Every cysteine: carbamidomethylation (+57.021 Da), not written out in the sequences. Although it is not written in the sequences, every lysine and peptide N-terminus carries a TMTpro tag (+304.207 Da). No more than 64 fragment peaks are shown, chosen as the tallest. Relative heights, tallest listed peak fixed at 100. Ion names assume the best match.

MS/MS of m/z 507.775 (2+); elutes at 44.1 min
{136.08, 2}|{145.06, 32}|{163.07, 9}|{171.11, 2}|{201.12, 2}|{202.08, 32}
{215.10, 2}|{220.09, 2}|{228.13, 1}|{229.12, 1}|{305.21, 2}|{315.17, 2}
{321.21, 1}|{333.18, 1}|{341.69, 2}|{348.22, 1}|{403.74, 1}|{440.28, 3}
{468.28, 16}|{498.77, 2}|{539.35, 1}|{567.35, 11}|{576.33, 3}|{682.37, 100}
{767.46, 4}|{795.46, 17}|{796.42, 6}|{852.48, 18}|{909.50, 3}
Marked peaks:
mz,ion
163.07,y2 +GS
220.09,y3 +G
333.18,y4 +L
468.28,b1 +Y
567.35,b2 +V
682.37,b3 +D
795.46,b4 +L
852.48,b5 +G
909.50,b6 +G
145.06,y2-H2O
202.08,y3-H2O
315.17,y4-H2O
440.28,a1
539.35,a2
767.46,a4
498.77,parent-H2O++
171.11,internal-LG
201.12,internal-DL-CO
215.10,internal-VD
228.13,internal-LGG
229.12,internal-DL
136.08,imm Y
305.21,cleaved tag
Proposed peptides:
1. YVDLGGS (0.99)
Modified residues: only the fixed ones; Molecular formula: C39[13C]7H72N8[15N]2O15; Explained intensity: 95%; Bonds covered: 6 of 6; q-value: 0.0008; Observed mass: 1013.535 Da; Specificity: one end was not made by the enzyme; Order not shown by the fragments: none

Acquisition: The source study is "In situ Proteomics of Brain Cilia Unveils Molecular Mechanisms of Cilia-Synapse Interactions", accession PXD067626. Source organism: Mus musculus. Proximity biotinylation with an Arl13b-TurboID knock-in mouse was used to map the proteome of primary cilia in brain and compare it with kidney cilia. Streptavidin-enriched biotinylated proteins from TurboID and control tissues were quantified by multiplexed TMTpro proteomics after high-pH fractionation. Sample details: extract: streptavidin-enriched biotinylated proteins; fraction: fraction 3. Proteins were subjected to digestion with trypsin. Fragmentation was carried out by HCD.